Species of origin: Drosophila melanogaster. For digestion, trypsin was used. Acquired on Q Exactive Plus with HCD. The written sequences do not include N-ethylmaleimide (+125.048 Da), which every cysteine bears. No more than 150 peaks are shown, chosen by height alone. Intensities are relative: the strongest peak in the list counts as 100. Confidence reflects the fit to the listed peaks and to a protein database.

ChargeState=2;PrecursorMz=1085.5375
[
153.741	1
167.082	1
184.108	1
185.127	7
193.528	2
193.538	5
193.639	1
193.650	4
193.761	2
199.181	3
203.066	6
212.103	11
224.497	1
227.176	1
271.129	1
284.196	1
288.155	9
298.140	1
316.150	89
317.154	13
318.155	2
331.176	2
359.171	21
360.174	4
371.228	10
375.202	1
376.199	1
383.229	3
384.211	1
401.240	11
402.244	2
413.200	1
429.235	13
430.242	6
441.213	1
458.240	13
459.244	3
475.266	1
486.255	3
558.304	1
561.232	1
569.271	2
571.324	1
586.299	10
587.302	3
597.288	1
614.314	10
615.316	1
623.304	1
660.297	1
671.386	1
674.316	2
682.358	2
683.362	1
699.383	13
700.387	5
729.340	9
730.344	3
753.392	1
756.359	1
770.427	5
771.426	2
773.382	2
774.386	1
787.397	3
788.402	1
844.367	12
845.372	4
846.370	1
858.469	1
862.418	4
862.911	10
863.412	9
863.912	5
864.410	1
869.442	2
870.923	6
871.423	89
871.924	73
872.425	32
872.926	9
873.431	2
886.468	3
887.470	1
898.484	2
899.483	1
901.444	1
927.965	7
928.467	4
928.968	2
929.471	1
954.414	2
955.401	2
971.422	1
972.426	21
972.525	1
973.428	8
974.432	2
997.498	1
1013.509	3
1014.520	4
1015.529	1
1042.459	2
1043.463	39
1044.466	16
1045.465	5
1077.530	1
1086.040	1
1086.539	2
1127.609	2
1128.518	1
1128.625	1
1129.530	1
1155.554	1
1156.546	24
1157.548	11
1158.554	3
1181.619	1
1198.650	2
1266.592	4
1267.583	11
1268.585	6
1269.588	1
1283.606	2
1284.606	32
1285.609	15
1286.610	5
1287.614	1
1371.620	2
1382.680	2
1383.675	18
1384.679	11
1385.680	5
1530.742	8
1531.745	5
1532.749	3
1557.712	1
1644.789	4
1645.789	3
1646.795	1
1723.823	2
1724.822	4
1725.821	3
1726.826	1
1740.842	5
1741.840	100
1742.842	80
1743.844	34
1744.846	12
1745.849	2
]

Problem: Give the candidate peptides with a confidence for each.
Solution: SDLIPNFVQLAQDDQDSVR(+10.01) (firm, 99%)

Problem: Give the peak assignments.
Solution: int(PN-CO) 184.108, y1 185.127, int(LI-CO) 199.181, b2 203.066, int(PN) 212.103, int(LI) 227.176, y2 284.196, a3 288.155, b3-H2O 298.140, b3 316.150, b3 iso1 317.154, b3 iso2 318.155, int(PNF) 359.171, int(PNF) iso1 360.174, y3 371.228, int(FVQ) 375.202, a4 401.240, a4 iso1 402.244, b4 429.235, b4 iso1 430.242, int(PNFV) 458.240, int(PNFV) iso1 459.244, y4 486.255, int(PNFVQ) 586.299, int(PNFVQ) iso1 587.302, y5-NH3 597.288, y5 614.314, y5 iso1 615.316, b6-NH3 623.304, int(PNFVQL) 699.383, int(PNFVQL) iso1 700.387, y6 729.340, y6 iso1 730.344, b7 787.397, b7 iso1 788.402, y7 844.367, y7 iso1 845.372, y7 iso2 846.370, a8 858.469, y15-H2O++ 862.418, y15-NH3++ 862.911, y15-NH3++ iso1 863.412, y15-NH3++ iso2 863.912, y15-NH3++ iso3 864.410, b8-NH3 869.442, y15++ 871.423, y15++ iso1 871.924, y15++ iso2 872.425, y15++ iso3 872.926, b8 886.468, b8 iso1 887.470, y16++ 927.965, y16++ iso1 928.467, y16++ iso2 928.968, y16++ iso3 929.471, y8-H2O 954.414, y8-NH3 955.401, y8 972.426, y8 iso1 973.428, y8 iso2 974.432, b9-NH3 997.498, b9 1014.520, b9 iso1 1015.529, y9 1043.463, y9 iso1 1044.466, y9 iso2 1045.465, b10 1127.609, y10 1156.546, y10 iso1 1157.548, y10 iso2 1158.554, b11-NH3 1181.619, b11 1198.650, y11-H2O 1266.592, y11-NH3 1267.583, y11-NH3 iso1 1268.585, y11-NH3 iso2 1269.588, y11 1284.606, y11 iso1 1285.609, y11 iso2 1286.610, y11 iso3 1287.614, y12 1383.675, y12 iso1 1384.679, y12 iso2 1385.680, y13 1530.742, y13 iso1 1531.745, y13 iso2 1532.749, y14 1644.789, y14 iso1 1645.789, y14 iso2 1646.795, y15-H2O 1723.823, y15-NH3 1724.822, y15-NH3 iso1 1725.821, y15-NH3 iso2 1726.826, y15 1741.840, y15 iso1 1742.842, y15 iso2 1743.844, y15 iso3 1744.846

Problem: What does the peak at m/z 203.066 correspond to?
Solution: The peak at m/z 203.066 comes from b2, that is, the first 2 residues (SD), charge 1+.

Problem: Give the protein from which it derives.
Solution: Serine/threonine-protein phosphatase PP2A 65 kDa regulatory subunit (Pp2A-29B, P36179), residues 205 to 223.

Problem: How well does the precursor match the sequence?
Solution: With a calculated m/z of 1085.5361, the error comes to +1.2 ppm.

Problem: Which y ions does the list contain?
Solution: y1, y2, y3, y4, y5, y6, y7, y8, y9, y10, y11, y12, y13, y14, y15 and y16.